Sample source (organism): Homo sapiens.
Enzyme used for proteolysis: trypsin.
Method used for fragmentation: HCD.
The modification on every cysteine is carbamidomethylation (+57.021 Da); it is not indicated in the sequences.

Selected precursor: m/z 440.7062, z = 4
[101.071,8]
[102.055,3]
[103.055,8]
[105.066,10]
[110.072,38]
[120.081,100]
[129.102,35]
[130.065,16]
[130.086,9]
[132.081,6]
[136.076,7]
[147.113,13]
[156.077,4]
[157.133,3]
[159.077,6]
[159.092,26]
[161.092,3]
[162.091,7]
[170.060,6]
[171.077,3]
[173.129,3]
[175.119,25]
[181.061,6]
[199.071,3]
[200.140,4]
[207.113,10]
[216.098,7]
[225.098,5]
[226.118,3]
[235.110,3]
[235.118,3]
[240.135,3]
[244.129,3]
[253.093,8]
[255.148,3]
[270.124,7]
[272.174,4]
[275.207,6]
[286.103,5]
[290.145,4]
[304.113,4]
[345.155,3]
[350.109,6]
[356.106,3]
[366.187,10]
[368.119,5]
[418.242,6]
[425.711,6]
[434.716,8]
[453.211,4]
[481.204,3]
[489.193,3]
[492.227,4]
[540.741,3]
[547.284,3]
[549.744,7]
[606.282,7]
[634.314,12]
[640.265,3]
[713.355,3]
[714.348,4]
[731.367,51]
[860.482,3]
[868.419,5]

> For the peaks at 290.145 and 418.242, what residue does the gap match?
Subtraction gives 128.097, which matches the residue mass of lysine (K) (128.095).

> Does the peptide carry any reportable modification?
No, none.

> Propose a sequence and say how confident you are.
FSQWLDDHPSEKDR (confidence 99%)

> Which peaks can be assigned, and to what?
175.119 y1; 290.145 y2; 418.242 y3; 547.284 y4; 634.314 y5; 731.367 y6; 366.187 y6++; 868.419 y7; 434.716 y7++; 492.227 y8++; 549.744 y9++; 606.282 y10++; 235.110 b2; 713.355 y6-H2O; 714.348 y6-NH3; 425.711 y7-H2O++; 540.741 y9-H2O++; 345.155 b3-H2O; 207.113 a2; 216.098 int SQ; 225.098 int DH-CO; 235.118 int HP; 244.129 int KD; 253.093 int DH; 368.119 int DDH; 481.204 int LDDH; 101.071 imm Q; 102.055 imm E; 110.072 imm H; 120.081 imm F; 159.092 imm W

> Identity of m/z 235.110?
The ion b2 gives the peak at m/z 235.110; it corresponds to the first 2 residues (FS), charge 1+.

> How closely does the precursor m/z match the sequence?
The theoretical value, m/z 440.7063, yields a relative error of -0.3 ppm.

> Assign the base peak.
You are looking at imm F at m/z 120.081, which corresponds to the immonium ion of phenylalanine.

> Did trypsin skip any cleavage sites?
Missed sites: 1, after K12.